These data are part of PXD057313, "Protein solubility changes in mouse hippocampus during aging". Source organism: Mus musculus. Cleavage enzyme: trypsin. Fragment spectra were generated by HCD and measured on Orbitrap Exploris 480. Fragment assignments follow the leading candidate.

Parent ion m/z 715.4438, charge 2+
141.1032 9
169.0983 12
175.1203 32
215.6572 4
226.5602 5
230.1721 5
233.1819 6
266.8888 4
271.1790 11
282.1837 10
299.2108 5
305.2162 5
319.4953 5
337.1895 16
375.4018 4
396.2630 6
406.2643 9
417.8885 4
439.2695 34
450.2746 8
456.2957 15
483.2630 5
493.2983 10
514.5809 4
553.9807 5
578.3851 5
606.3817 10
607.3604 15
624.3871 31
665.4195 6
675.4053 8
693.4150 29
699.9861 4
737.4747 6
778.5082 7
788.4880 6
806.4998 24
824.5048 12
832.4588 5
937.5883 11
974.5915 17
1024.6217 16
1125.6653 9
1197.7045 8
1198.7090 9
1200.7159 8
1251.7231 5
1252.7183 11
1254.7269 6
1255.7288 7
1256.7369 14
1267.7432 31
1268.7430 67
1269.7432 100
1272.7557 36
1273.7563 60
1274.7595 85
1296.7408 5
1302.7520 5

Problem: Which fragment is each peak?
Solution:
m/z 175.12: y1 +R
m/z 456.30: y4 +PAI
m/z 624.39: y6 +PA
m/z 737.47: y7 +L
m/z 824.50: y8 +S
m/z 937.59: y9 +L
m/z 1024.62: y10 +S
m/z 406.26: b1 +[+304.2071]-T
m/z 493.30: b2 +S
m/z 606.38: b3 +L
m/z 693.42: b4 +S
m/z 806.50: b5 +L
m/z 974.59: b7 +PA
m/z 271.18: y2-NH3
m/z 439.27: y4-NH3
m/z 607.36: y6-NH3
m/z 675.41: b4-H2O
m/z 788.49: b5-H2O
m/z 578.39: a3
m/z 665.42: a4
m/z 778.51: a5
m/z 282.18: int(LPA)
m/z 337.19: int(PAPA)
m/z 450.27: int(PAPAI)
m/z 305.22: whole tag

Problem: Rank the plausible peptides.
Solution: [+304.2071]-TSLSLPAPAIR [99%]

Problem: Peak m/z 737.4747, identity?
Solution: Ion: y7. m/z: 737.4747. Corresponds to the last 7 residues (LPAPAIR), charge 1+.

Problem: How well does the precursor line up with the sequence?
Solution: The computed m/z is 715.4385; the error is therefore +7.4 ppm.

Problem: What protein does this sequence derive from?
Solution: Phospholipid phosphatase 3 (Plpp3, Q99JY8), residues 283 to 293.

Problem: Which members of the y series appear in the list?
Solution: y1, y4, y6, y7, y8, y9 and y10.